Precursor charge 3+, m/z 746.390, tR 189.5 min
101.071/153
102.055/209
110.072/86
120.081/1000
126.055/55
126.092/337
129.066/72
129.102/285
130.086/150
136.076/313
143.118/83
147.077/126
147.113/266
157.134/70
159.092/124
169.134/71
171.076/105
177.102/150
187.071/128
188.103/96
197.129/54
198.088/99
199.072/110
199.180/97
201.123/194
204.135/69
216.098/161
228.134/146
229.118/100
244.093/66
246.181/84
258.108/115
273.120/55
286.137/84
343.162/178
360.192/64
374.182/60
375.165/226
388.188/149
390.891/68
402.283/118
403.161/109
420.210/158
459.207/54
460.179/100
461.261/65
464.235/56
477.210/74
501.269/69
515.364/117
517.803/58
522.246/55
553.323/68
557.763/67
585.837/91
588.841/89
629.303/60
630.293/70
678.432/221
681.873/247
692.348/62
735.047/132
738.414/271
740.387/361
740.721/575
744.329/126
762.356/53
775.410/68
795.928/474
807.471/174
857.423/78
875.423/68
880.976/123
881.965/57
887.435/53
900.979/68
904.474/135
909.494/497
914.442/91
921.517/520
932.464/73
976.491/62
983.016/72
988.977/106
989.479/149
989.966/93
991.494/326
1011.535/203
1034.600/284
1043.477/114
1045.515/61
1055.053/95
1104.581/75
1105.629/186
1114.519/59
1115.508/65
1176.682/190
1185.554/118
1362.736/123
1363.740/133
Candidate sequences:
* QSGFGK(ac)DLGEAALNEYLRVK | confident
PTMs: acetylation on K6
Monoisotopic mass: 2236.1488 Da
Backbone bonds with an ion: 18 of 19
Source protein: Cytosolic 10-formyltetrahydrofolate dehydrogenase (ALDH1L1, O75891)
Precursor neutral mass: 2236.148 Da
Order not shown by the fragments: G9-E10
Peak annotations: a1 (101.071), immonium E (102.055), immonium F (120.081), immonium K(ac)-NH3 (126.092), y1-H2O (129.102), y1-NH3 (130.086), immonium Y (136.076), immonium K(ac) (143.118), y1 (147.113), internal GE (187.071), a2 (188.103), b2-H2O (198.088), b2-NH3 (199.072), internal DL-CO (201.123), b2 (216.098), internal GK(ac) (228.134), internal DL (229.118), internal NE (244.093), y2 (246.181), internal GEA (258.108), b3 (273.120), internal GK(ac)D (343.162), y3 (402.283), b4-NH3 (403.161), b5-NH3 (460.179), y7^2 (461.261), b5 (477.210), y4 (515.364), y8^2 (517.803), b10-H2O^2 (522.246), y9^2 (553.323), b11-H2O^2 (557.763), y10^2 (588.841), b6-H2O (629.303), b6-NH3 (630.293), y5 (678.432), y12^2 (681.873), y13^2 (738.414), prec-H2O^3 (740.387), prec-NH3^3 (740.721), b7-H2O (744.329), y14^2 (795.928), y6 (807.471), b8-H2O (857.423), b8 (875.423), y15^2 (880.976), y16-NH3^2 (900.979), y16^2 (909.494), b9-H2O (914.442), y7 (921.517), y17^2 (983.016), y18^2 (1011.535), y8 (1034.600), b10-H2O (1043.477), y19^2 (1055.053), y9 (1105.629), b11-H2O (1114.519), b11-NH3 (1115.508), y10 (1176.682), b12-H2O (1185.554), y12 (1362.736), y12 iso1 (1363.740)

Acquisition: The sample originates from Homo sapiens. Sample conditions: method: Q Exactive, LC-MS/MS. Peptides were produced with trypsin as the protease. Peptides were fragmented with HCD.